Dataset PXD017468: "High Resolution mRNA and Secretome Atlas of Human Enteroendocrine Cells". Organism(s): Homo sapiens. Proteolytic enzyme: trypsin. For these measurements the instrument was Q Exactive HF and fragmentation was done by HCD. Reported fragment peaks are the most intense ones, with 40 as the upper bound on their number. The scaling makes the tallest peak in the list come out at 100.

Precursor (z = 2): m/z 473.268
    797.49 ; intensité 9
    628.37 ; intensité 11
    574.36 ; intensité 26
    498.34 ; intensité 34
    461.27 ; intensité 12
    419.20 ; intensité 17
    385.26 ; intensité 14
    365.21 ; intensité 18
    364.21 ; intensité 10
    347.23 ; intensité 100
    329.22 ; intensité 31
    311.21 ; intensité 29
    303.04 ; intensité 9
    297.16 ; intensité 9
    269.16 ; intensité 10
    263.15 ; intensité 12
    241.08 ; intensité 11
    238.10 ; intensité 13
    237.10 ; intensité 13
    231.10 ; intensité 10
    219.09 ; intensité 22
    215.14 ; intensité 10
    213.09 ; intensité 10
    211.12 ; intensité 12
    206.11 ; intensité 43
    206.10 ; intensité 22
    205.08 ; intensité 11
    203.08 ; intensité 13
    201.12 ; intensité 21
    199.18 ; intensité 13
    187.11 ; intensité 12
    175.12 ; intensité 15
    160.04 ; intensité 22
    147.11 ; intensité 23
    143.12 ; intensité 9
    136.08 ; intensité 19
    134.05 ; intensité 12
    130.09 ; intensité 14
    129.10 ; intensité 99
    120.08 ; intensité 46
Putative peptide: EEIGAVSIK
Estimated probability: 40%
Close rivals: EEILNSLK [10%]; EELQVLSK [10%]
Fragment ions (first sequence): 147.11 (y1), 347.23 (y3), 574.36 (y6), 129.10 (y1-H2O), 130.09 (y1-NH3), 329.22 (y3-H2O), 215.14 (y4-NH3 2+), 241.08 (b2-H2O), 231.10 (a2)